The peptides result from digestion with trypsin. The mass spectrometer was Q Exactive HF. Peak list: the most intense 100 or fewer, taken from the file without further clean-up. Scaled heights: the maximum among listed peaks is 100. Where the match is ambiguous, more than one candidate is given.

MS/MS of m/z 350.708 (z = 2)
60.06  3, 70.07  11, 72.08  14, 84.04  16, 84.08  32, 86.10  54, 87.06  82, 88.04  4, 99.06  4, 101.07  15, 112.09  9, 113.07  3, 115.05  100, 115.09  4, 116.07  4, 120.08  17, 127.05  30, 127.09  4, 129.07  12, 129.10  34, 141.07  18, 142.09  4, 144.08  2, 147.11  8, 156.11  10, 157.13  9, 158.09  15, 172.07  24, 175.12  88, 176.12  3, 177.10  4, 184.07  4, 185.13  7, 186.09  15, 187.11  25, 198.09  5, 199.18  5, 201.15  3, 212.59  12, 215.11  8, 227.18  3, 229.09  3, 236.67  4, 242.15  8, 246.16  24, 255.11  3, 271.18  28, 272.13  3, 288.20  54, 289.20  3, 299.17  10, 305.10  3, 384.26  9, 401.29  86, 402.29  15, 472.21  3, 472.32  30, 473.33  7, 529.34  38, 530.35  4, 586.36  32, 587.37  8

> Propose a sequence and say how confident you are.
GGGGALLR (prob. 0.99)

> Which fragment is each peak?
Imm-L/I: 86.10
a2+: 87.06
internal-GA-CO: 101.07
Imm-R-NH3: 112.09
b2+: 115.05
internal-GA: 129.07
a3+: 144.08
internal-AL-CO: 157.13
y1-NH3+: 158.09
b3+: 172.07
y1+: 175.12
y1+ isotope: 176.12
internal-AL: 185.13
internal-GGA: 186.09
internal-LL-CO: 199.18
internal-LL: 227.18
b4+: 229.09
y4++: 236.67
internal-GAL: 242.15
y2-NH3+: 271.18
y2+: 288.20
y2+ isotope: 289.20
internal-GGAL: 299.17
y3-NH3+: 384.26
y3+: 401.29
y3+ isotope: 402.29
y4+: 472.32
y4+ isotope: 473.33
y5+: 529.34
y5+ isotope: 530.35
y6+: 586.36
y6+ isotope: 587.37

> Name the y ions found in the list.
y1, y2, y3, y4, y5 and y6.

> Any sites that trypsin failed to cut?
None present.

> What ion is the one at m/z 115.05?
The ion at m/z 115.05 is b2+, corresponding to the first 2 residues (GG), charge 1+.